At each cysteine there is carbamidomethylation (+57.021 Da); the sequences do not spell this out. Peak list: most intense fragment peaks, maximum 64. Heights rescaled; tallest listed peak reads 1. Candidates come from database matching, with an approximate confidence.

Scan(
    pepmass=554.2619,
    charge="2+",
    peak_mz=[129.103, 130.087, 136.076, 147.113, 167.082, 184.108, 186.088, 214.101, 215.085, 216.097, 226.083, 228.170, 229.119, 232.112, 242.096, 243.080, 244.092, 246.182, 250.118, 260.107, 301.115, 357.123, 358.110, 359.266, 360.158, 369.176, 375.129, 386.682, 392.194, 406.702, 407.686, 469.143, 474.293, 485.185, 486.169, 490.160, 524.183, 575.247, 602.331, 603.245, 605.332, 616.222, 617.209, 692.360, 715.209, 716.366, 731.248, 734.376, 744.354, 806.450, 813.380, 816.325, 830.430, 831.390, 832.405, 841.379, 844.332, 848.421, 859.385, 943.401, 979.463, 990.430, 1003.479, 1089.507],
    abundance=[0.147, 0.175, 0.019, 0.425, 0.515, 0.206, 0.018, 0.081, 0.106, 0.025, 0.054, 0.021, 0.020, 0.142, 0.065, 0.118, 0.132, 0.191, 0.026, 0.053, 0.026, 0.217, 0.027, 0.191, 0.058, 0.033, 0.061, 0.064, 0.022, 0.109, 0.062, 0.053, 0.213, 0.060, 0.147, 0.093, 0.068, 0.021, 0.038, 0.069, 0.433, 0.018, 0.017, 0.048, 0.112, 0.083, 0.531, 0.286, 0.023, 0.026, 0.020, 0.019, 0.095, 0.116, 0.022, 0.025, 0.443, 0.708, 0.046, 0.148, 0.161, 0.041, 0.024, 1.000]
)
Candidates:
#1 QMNEMDLVK (confidence 99%)
Elemental formula: C45H78N12O16S2 | Theoretical neutral mass: 1106.5100 Da | Error: -0.7 ppm | Matched intensity: 64% | Cleavages seen: 8 of 8 | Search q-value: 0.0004 | Source protein: Beta-lactamase-like protein 2 homolog (LOC113501039, A0A7E5WBM1)
Assigned peaks:
129.103: y1-H2O
130.087: y1-NH3
147.113: y1
216.097: internal NE-CO
226.083: internal NE-H2O
228.170: y2-H2O
229.119: internal DL
232.112: a2
242.096: b2-H2O
243.080: b2-NH3
244.092: internal NE
246.182: y2
260.107: b2
357.123: b3-NH3
359.266: y3
360.158: internal MDL
474.293: y4
485.185: b4-H2O
486.169: b4-NH3
490.160: internal NEMD
605.332: y5
616.222: b5-H2O
617.209: b5-NH3
716.366: y6-H2O
731.248: b6-H2O
734.376: y6
831.390: y7-NH3
844.332: b7-H2O
848.421: y7
943.401: b8-H2O
979.463: y8

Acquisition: The study's record names Spodoptera frugiperda and Trichoplusia ni. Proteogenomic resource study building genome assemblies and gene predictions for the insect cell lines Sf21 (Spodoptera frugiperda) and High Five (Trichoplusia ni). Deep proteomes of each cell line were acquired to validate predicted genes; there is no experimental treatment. The digesting enzyme was trypsin. Fragments with a clear isotope pattern were recalculated as singly charged ions.